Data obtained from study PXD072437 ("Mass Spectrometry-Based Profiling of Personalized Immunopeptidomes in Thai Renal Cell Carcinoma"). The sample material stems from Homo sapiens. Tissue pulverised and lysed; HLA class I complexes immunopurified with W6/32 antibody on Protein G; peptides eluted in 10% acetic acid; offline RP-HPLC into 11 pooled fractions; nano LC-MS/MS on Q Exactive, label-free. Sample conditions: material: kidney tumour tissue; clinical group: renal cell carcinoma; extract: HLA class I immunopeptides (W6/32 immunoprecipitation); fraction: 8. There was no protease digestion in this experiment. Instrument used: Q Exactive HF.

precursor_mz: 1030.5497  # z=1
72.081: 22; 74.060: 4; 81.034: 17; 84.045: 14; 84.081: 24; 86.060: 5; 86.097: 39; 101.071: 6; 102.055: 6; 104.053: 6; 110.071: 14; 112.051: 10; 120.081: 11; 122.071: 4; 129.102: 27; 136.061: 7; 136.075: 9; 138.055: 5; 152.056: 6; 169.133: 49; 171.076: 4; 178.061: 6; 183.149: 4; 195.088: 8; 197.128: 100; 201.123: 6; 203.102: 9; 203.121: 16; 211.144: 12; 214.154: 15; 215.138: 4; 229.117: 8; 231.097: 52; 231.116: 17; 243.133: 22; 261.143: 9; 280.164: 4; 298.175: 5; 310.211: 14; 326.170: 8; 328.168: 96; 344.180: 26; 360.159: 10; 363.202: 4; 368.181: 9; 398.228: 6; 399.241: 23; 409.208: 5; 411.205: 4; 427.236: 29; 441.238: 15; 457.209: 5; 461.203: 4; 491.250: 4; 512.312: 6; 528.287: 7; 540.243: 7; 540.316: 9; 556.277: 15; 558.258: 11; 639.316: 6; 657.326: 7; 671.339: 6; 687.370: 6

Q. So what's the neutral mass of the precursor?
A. Take the m/z, subtract 1.00728, multiply what remains by 1, and you get 1029.542 Da.

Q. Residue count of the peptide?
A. Length: 9 residues.

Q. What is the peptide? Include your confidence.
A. TELPVMVEL
Probability correct: 0.99

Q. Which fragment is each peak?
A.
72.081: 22 immonium V; 74.060: 4 a1+; 81.034: 17 ?; 84.045: 14 immonium E-H2O; 84.081: 24 ?; 86.060: 5 ?; 86.097: 39 immonium L/I; 101.071: 6 ?; 102.055: 6 immonium E; 104.053: 6 immonium M; 110.071: 14 ?; 112.051: 10 ?; 120.081: 11 ?; 122.071: 4 ?; 129.102: 27 ?; 136.061: 7 ?; 136.075: 9 ?; 138.055: 5 ?; 152.056: 6 ?; 169.133: 49 ?; 171.076: 4 ?; 178.061: 6 ?; 183.149: 4 ?; 195.088: 8 ?; 197.128: 100 ?; 201.123: 6 ?; 203.102: 9 a2+; 203.121: 16 ?; 211.144: 12 ?; 214.154: 15 ?; 215.138: 4 ?; 229.117: 8 ?; 231.097: 52 b2+; 231.116: 17 ?; 243.133: 22 y2-H2O+; 261.143: 9 y2+; 280.164: 4 ?; 298.175: 5 ?; 310.211: 14 internal LPV; 326.170: 8 ?; 328.168: 96 internal PVM; 344.180: 26 b3+; 360.159: 10 internal MVE; 363.202: 4 ?; 368.181: 9 ?; 398.228: 6 ?; 399.241: 23 ?; 409.208: 5 ?; 411.205: 4 ?; 427.236: 29 internal PVMV; 441.238: 15 ?; 457.209: 5 ?; 461.203: 4 ?; 491.250: 4 y4+; 512.312: 6 ?; 528.287: 7 ?; 540.243: 7 ?; 540.316: 9 ?; 556.277: 15 internal PVMVE; 558.258: 11 ?; 639.316: 6 ?; 657.326: 7 ?; 671.339: 6 b6+; 687.370: 6 y6+